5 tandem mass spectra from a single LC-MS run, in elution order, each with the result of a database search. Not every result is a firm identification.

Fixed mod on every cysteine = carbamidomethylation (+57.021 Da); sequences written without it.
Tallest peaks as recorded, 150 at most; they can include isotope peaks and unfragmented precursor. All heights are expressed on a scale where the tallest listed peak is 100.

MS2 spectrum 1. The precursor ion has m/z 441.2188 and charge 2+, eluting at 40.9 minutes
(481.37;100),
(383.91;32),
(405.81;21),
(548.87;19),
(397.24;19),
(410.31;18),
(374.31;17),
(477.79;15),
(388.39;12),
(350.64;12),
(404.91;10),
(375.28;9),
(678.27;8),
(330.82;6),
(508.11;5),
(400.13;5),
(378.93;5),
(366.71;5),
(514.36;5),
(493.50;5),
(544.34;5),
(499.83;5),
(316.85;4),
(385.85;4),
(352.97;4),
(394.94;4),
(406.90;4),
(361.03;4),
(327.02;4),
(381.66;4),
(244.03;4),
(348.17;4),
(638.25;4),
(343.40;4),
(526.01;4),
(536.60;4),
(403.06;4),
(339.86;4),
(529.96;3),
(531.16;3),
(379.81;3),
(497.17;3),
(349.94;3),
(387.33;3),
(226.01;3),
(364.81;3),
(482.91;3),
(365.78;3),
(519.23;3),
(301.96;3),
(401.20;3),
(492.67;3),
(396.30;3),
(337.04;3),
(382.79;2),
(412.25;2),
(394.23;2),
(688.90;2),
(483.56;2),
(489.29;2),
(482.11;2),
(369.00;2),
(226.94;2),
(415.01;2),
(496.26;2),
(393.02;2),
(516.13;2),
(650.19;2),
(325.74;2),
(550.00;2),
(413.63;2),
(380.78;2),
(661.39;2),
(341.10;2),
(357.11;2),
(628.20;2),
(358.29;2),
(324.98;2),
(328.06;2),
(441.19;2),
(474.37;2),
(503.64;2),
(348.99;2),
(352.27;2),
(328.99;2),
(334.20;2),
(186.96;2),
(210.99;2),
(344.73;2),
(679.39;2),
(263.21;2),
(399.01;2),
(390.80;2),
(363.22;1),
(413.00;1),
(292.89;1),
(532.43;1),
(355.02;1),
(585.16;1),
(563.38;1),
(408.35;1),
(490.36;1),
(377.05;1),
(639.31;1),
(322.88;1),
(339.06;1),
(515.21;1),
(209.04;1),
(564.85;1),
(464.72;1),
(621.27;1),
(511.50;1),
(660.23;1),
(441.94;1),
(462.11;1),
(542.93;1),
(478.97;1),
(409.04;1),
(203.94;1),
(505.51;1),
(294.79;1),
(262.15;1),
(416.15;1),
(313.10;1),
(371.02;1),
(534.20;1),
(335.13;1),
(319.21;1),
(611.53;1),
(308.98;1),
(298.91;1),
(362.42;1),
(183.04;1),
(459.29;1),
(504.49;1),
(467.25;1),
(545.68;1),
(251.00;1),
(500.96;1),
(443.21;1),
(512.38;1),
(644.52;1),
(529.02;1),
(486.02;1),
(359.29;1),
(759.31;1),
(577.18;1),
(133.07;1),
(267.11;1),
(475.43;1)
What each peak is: 244.03 b2, 383.91 y6(2+), 400.13 b3, 482.11 y4, 638.25 y5, 639.31 y5 13C, 661.39 b5-NH3, 678.27 b5, 679.39 b5 13C
Ranked matches:
#1 DKRMFNA, strong
Formula: C37H60N12O11S
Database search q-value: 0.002
Order not shown by the fragments: M4-F5, N6-A7

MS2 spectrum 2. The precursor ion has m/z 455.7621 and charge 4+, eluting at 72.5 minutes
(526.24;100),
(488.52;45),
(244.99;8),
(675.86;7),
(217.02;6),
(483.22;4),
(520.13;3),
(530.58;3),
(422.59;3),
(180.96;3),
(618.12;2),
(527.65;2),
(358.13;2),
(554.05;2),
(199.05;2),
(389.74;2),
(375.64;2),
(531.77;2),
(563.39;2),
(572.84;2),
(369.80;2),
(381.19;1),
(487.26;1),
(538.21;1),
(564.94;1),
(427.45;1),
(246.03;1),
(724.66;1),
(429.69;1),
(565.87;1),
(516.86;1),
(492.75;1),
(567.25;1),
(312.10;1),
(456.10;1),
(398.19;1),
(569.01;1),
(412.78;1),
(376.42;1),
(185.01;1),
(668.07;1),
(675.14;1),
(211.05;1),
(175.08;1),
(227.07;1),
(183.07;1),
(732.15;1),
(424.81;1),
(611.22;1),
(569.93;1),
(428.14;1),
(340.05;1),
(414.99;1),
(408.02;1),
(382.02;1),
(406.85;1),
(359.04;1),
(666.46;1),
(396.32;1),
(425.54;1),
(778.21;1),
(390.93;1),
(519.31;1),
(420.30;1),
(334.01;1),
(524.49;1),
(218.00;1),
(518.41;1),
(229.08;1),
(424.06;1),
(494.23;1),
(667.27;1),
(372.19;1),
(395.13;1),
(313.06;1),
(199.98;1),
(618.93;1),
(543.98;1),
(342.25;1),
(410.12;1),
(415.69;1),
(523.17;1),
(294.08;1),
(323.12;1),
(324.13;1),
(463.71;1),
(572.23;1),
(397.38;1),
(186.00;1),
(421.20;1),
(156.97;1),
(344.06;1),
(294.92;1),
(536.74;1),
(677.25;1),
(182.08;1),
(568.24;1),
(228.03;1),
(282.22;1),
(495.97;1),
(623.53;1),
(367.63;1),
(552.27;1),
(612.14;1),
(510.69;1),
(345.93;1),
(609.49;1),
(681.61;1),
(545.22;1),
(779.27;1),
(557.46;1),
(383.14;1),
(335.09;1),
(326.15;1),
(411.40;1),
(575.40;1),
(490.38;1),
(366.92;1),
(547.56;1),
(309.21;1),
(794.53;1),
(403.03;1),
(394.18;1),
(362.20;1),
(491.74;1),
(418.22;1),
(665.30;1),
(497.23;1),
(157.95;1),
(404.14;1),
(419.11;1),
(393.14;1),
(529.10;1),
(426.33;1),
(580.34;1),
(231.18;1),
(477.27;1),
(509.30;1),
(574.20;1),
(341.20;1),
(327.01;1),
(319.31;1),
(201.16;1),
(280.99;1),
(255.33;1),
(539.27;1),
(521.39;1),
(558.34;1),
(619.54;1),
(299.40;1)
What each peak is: 217.02 a2, 244.99 b2, 358.13 b3, 359.04 b3 13C, 488.52 y12(3+), 526.24 y13(3+), 554.05 y9(2+), 675.86 y11(2+)
Ranked matches:
#1 DELLNEAIKKVYRTK, strong
Formula: C81H138N22O25
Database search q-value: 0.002
Order not shown by the fragments: D1-E2, N5-E6, A7-K15

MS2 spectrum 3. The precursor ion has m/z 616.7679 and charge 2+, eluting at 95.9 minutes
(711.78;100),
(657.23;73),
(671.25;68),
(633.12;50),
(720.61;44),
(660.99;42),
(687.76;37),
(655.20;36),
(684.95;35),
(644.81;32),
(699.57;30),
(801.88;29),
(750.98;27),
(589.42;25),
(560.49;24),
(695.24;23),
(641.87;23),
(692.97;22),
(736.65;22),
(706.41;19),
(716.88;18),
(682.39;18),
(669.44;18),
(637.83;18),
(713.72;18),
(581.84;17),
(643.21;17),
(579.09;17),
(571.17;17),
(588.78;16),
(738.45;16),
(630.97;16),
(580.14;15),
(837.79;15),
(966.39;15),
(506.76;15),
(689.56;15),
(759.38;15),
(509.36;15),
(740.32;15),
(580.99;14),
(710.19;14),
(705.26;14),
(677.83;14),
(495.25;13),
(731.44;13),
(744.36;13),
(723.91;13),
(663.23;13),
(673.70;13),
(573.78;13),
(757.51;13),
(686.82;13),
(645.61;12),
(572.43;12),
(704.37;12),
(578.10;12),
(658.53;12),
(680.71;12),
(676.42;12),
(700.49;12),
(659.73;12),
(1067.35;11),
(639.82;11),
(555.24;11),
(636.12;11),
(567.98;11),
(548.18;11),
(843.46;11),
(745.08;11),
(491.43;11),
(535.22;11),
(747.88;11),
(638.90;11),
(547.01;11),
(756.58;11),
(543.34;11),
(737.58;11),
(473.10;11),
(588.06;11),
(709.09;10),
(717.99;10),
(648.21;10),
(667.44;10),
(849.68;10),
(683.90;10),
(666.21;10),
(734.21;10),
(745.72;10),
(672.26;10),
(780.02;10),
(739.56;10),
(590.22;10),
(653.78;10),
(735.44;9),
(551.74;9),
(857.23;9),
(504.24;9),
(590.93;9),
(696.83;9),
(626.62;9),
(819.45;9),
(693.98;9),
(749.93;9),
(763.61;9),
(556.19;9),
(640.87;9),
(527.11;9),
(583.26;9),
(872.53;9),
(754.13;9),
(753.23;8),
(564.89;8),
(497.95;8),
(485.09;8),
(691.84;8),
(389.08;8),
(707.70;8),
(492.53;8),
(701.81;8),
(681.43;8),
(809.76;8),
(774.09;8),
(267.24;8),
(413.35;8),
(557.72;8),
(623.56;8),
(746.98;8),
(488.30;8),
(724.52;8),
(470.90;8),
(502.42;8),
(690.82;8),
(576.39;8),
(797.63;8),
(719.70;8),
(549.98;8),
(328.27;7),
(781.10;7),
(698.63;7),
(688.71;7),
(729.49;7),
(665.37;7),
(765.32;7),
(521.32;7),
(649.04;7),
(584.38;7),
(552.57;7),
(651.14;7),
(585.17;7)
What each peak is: nothing assigned
Ranked matches: no reliable match

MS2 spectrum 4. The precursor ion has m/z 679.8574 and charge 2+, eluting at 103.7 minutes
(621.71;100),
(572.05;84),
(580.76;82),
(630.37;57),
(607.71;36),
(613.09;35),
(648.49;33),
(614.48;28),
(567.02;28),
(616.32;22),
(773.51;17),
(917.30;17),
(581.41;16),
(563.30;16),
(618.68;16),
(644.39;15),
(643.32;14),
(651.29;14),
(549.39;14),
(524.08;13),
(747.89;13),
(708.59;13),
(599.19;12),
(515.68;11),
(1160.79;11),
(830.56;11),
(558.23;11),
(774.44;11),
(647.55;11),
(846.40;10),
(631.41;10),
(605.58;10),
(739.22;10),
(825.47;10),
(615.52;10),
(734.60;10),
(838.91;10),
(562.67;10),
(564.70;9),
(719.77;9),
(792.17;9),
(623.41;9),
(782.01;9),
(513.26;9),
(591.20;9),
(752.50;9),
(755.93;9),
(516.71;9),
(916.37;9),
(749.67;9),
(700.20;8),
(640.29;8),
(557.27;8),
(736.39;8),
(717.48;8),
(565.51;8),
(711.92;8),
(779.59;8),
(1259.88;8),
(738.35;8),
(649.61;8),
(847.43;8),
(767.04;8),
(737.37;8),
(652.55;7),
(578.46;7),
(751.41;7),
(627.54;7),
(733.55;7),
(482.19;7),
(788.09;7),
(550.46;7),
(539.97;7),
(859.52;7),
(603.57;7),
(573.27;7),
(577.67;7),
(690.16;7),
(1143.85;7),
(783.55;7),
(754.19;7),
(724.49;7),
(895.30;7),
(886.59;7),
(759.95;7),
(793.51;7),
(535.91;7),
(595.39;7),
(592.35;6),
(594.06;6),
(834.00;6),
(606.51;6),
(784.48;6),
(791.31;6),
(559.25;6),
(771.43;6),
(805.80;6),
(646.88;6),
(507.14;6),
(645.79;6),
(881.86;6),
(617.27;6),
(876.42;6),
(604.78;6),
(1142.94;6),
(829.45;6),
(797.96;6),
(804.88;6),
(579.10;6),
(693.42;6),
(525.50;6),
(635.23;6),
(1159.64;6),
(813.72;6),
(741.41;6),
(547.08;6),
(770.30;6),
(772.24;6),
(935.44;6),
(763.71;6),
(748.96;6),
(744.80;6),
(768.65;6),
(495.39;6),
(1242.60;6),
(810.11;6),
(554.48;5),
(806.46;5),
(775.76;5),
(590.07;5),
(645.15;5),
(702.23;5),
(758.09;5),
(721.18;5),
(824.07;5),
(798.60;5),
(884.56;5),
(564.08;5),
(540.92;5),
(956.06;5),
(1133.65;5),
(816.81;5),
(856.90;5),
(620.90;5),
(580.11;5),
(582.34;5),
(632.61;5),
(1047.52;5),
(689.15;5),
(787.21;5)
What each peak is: nothing assigned
Ranked matches: no reliable match

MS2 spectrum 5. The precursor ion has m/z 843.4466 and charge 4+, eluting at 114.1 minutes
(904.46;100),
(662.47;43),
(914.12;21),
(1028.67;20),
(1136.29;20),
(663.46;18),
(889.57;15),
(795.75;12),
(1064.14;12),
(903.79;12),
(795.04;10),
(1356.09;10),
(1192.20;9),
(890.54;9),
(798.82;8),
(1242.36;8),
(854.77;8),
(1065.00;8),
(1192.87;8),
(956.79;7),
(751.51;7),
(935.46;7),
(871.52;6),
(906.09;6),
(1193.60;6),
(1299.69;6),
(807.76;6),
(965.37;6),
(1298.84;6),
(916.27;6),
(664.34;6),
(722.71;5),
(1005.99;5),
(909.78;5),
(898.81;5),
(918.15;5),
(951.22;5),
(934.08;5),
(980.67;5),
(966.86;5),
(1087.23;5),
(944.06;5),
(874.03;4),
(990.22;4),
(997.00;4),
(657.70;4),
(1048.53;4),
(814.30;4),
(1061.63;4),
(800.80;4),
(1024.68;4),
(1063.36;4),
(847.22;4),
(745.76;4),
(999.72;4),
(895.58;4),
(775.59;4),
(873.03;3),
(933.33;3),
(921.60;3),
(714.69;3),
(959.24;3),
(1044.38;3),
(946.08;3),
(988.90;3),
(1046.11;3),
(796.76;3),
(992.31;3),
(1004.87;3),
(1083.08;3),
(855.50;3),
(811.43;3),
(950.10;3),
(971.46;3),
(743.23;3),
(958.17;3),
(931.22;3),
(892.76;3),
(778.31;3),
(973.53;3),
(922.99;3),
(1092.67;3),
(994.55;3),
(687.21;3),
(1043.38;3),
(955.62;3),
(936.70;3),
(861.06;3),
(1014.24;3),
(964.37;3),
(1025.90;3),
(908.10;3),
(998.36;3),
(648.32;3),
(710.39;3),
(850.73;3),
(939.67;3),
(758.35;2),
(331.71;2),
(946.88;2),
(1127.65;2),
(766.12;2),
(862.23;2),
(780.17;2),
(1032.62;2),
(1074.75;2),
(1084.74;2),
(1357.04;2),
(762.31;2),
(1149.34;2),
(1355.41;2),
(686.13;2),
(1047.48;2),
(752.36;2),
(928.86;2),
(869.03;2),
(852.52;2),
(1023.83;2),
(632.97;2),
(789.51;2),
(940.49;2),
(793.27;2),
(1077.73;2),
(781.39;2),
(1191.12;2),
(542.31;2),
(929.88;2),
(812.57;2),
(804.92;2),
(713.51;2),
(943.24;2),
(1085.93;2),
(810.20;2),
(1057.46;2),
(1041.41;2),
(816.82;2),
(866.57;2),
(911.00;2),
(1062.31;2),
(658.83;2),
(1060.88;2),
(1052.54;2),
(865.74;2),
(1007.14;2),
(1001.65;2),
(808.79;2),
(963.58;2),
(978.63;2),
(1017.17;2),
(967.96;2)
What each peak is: 662.47 y5, 663.46 y5 13C, 795.04 b21(3+), 889.57 y7, 890.54 y7 13C, 903.79 b24(3+), 1064.14 b28(3+), 1192.20 b21(2+)
Ranked matches:
#1 DLIDNGASRELQMIDRVQSQLVNLPINRY, strong
Formula: C144H240N44O47S
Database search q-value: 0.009
Order not shown by the fragments: D1-L21, N23-L24, P25-R28

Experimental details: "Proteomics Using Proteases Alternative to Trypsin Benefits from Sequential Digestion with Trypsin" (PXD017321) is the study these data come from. Taxon: Schizosaccharomyces pombe OY26. Sample details: strain: oy26; material: whole cell lysate; extract: in-gel digest with AspN. The peptides result from digestion with Asp-N. Tandem mass spectra were obtained on LTQ Orbitrap Elite by means of CID fragmentation. Low-resolution MS/MS; allow 0.5 m/z on fragment masses.